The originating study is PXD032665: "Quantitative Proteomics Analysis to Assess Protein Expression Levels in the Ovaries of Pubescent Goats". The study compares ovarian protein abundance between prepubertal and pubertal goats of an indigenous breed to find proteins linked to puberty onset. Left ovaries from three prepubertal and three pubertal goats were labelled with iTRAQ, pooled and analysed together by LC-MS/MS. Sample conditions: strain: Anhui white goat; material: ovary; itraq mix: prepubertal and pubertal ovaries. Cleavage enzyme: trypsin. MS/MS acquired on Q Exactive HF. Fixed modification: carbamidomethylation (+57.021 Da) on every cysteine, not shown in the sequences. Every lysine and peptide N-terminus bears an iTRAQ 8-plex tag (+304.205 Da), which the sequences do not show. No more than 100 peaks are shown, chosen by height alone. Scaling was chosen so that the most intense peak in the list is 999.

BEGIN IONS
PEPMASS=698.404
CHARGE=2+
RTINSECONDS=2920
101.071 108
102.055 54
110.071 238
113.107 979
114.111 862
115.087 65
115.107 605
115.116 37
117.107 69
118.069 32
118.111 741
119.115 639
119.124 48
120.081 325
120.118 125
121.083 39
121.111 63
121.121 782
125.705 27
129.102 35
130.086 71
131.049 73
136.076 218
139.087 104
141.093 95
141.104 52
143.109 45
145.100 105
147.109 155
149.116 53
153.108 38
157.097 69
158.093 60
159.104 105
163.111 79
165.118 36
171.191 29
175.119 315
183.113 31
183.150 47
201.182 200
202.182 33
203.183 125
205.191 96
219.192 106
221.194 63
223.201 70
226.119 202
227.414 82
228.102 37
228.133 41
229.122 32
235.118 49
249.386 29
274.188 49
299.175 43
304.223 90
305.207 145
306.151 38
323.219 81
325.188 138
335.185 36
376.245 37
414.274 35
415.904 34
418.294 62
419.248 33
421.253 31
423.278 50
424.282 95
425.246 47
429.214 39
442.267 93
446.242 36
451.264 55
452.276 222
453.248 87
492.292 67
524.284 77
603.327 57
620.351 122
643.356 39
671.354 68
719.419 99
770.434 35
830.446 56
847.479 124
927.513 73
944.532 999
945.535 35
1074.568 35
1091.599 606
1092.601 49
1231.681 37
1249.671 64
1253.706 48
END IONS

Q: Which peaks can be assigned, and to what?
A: 175.119 y(1) +R, 274.188 y(2) +V, 421.253 y(3) +F, 492.292 y(4) +A, 620.351 y(5) +Q, 719.419 y(6) +V, 847.479 y(7) +Q, 944.532 y(8) +P, 452.276 b(1) +F, 158.093 y(1)-17, 603.327 y(5)-17, 830.446 y(7)-17, 927.513 y(8)-17, 424.282 a(1), 325.188 PQV internal, 446.242 VQAF internal, 453.248 PQVQ internal, 524.284 PQVQA internal, 671.354 PQVQAF internal, 101.071 immonium Q, 113.107 tag reporter, 114.111 tag reporter, 115.107 tag reporter, 115.116 tag reporter, 117.107 tag reporter, 118.111 tag reporter, 119.115 tag reporter, 120.118 tag reporter, 121.111 tag reporter, 121.121 tag reporter, 945.535 y(8) M+1

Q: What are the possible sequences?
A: FPQVQAFVR (0.99)

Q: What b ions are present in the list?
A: b1.